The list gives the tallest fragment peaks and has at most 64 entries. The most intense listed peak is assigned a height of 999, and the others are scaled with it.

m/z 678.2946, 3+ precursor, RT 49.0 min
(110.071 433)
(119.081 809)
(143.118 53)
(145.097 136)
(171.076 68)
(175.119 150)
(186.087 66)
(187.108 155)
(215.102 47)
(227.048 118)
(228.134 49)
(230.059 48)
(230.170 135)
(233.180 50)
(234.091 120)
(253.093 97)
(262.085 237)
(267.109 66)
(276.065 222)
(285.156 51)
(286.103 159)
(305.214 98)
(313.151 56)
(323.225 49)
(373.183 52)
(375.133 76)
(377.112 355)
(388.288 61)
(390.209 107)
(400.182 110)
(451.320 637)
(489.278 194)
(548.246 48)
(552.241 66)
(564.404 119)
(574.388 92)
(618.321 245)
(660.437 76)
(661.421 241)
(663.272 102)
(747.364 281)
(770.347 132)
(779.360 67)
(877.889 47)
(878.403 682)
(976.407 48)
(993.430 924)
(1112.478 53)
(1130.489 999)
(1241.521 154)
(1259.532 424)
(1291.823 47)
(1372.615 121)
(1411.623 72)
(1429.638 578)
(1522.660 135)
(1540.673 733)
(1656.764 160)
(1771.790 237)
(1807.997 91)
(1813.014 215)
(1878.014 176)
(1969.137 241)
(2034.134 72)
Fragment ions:
m/z 175.12: y1 +R
m/z 390.21: y3 +NT
m/z 489.28: y4 +V
m/z 618.32: y5 +E
m/z 747.36: y6 +E
m/z 878.40: y7 +M
m/z 993.43: y8 +D
m/z 1130.49: y9 +H
m/z 1259.53: y10 +E
m/z 1372.62: y11 +L
m/z 1429.64: y12 +G
m/z 1656.76: y14 +VQ
m/z 1771.79: y15 +D
m/z 262.09: b2 +TC[+57.0215]
m/z 377.11: b3 +D
m/z 373.18: y3-NH3
m/z 976.41: y8-NH3
m/z 1112.48: y9-H2O
m/z 1241.52: y10-H2O
m/z 1411.62: y12-H2O
m/z 1540.67: y13-NH3
m/z 770.35: y13-H2O++
m/z 877.89: y15-NH3++
m/z 234.09: a2
m/z 186.09: internal QG
m/z 187.11: internal DV-CO
m/z 215.10: internal DV
m/z 228.13: internal VQ
m/z 253.09: internal HD
m/z 267.11: internal EH
m/z 276.07: internal C[+57.0215]D
m/z 285.16: internal VQG
m/z 375.13: internal C[+57.0215]DV
m/z 400.18: internal DVQG
m/z 110.07: H immonium
Candidates: {"TC[+57.0215]DVQGLEHDMEEVNTR": 0.99}
Modified residues: carbamidomethylation on C2
Elemental formula: C80H129N25O33S2
Calculated mass: 2031.8626 Da
Precursor mass error: -0.3 ppm
Explained intensity: 67%
Bonds covered: 13 of 16
Protein: Microtubule-actin cross-linking factor 1 (Macf1, D3ZHV2)
Position in protein: 3241-3257
Protein's organism: Rattus norvegicus
Measured neutral mass: 2031.862 Da

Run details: The sample material stems from Rattus norvegicus. The sample: material: hippocampus; time: young adult (8 weeks old at start); tmt mix: ethanol gavage and water gavage rats; fraction: 18. Digested with trypsin. Spectra were acquired on Q Exactive HF.